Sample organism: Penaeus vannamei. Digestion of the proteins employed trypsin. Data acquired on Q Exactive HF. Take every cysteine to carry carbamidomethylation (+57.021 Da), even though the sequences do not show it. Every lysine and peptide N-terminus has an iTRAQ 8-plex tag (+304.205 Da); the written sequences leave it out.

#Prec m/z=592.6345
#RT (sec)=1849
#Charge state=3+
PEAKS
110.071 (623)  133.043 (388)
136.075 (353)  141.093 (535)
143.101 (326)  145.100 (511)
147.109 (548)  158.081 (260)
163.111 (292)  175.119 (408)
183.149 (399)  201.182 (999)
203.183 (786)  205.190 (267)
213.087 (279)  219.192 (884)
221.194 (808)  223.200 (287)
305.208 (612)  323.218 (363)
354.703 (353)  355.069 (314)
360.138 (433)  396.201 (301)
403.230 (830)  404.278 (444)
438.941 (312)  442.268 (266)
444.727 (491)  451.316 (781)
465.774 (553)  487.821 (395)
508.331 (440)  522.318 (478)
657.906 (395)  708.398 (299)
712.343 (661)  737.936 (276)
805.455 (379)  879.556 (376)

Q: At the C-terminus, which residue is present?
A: That is lysine (K).

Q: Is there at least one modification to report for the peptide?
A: The answer is no.

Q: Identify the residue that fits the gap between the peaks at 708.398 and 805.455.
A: Spacing 97.057 -> proline (P), residue mass 97.053.

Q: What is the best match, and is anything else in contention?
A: YEDVCPPCK
Match confidence: highly likely

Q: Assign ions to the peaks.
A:
133.04 → imm(C(cam))
136.08 → imm(Y)
354.70 → y3++
403.23 → y4++
451.32 → y1
708.40 → y3
712.34 → b3
805.46 → y4